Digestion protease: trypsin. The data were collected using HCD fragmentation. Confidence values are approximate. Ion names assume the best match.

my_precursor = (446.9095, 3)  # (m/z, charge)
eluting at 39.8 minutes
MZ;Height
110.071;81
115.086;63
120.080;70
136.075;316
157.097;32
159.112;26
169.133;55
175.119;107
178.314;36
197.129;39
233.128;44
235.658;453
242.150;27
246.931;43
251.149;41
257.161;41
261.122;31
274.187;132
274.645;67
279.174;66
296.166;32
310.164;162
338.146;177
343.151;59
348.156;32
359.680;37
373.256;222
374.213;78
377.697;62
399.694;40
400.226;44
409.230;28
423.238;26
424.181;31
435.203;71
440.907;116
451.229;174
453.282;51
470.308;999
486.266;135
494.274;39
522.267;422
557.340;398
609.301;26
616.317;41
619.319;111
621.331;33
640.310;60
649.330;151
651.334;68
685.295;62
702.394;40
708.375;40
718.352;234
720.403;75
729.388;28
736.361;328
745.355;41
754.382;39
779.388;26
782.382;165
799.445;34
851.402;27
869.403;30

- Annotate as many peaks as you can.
  175.119 = y1 +R, 274.187 = y2 +V, 373.256 = y3 +V, 470.308 = y4 +P, 235.658 = y4^2, 557.340 = y5 +S, 279.174 = y5^2, 720.403 = y6 +Y, 409.230 = y7^2 +P, 338.146 = b3 +AEH, 451.229 = b4 +L, 522.267 = b5 +A, 619.319 = b6 +P, 310.164 = b6^2, 782.382 = b7 +Y, 257.161 = y2-NH3, 453.282 = y4-NH3, 702.394 = y6-H2O, 799.445 = y7-H2O, 400.226 = y7-H2O^2, 851.402 = b8-H2O, 423.238 = a4, 494.274 = a5, 440.907 = p-H2O^3, 169.133 = internal PV-CO, 197.129 = internal PV, 233.128 = internal PY-CO, 251.149 = internal HL, 261.122 = internal PY, 348.156 = internal PYS, 110.071 = immonium H, 136.075 = immonium Y

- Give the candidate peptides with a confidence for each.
  AEHLAPYSPVVR
ID confidence: 0.99

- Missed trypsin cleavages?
  None present.

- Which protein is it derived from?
  PrpF protein (FGENESH: predicted gene_16.120, A0A0K3CQF9, Rhodotorula toruloides), residues 23 to 34.